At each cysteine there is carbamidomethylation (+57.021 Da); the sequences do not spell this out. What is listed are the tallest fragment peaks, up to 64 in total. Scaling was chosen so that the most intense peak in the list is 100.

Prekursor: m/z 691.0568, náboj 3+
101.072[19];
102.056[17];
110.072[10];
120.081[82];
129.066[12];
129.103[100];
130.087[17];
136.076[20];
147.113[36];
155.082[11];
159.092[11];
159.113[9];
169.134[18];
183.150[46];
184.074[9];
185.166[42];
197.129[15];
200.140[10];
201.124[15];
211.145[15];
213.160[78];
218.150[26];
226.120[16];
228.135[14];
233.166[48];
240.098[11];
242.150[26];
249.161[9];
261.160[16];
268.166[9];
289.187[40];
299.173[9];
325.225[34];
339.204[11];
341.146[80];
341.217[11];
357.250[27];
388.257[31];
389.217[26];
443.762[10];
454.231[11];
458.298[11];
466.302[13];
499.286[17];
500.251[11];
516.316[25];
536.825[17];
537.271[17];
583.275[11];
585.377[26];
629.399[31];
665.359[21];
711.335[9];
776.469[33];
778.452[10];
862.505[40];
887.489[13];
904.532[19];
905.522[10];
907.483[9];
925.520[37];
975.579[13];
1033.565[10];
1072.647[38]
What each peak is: [(147.113, "y1 +K"), (218.150, "y2 +A"), (289.187, "y3 +A"), (388.257, "y4 +V"), (516.316, "y5 +Q"), (629.399, "y6 +I"), (776.469, "y7 +F"), (904.532, "y8 +Q"), (1033.565, "y9 +E"), (261.160, "b2 +FI"), (585.377, "b5 +KPV"), (925.520, "b9"), (129.103, "y1-H2O"), (130.087, "y1-NH3"), (200.140, "y2-H2O"), (201.124, "y2-NH3"), (499.286, "y5-NH3"), (233.166, "a2"), (226.120, "internal PGA"), (242.150, "internal VAA"), (299.173, "internal QVA"), (325.225, "internal KPV"), (341.146, "internal PGAD"), (341.217, "internal IQV"), (389.217, "internal QFI"), (454.231, "internal PGADL"), (537.271, "internal PVPGAD"), (583.275, "internal PGADLE"), (101.072, "imm. Q"), (102.056, "imm. E"), (120.081, "imm. F")]
Interpretation: FIKPVPGADLEQFIQVAAK
Est. probability: 99%
Elemental formula: C98H155N23O26
Precursor error: -1.3 ppm
Share of listed intensity explained: 60%
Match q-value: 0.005
Source protein: Histidine biosynthesis trifunctional protein (his-3, P07685)
Location: 151-169
Organism: Neurospora crassa
Residues the ladder does not order: F1-I2, K3-V5, P6-D9

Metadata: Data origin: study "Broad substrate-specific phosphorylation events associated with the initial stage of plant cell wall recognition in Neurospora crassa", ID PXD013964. The origin of the sample is Neurospora crassa. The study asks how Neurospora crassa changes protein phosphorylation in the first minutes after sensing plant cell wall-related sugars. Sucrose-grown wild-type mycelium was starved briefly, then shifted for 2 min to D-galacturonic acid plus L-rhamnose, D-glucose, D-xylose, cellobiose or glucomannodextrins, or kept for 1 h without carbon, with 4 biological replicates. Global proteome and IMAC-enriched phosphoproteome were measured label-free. Recorded for this sample: strain: FGSC 2489; genotype: wild type; medium: Vogel's salts, pre-grown on 2% sucrose; treatment: D-xylose; dose: 2 mM; time: 2 minute. Proteolysis: trypsin. These spectra were measured on Q Exactive.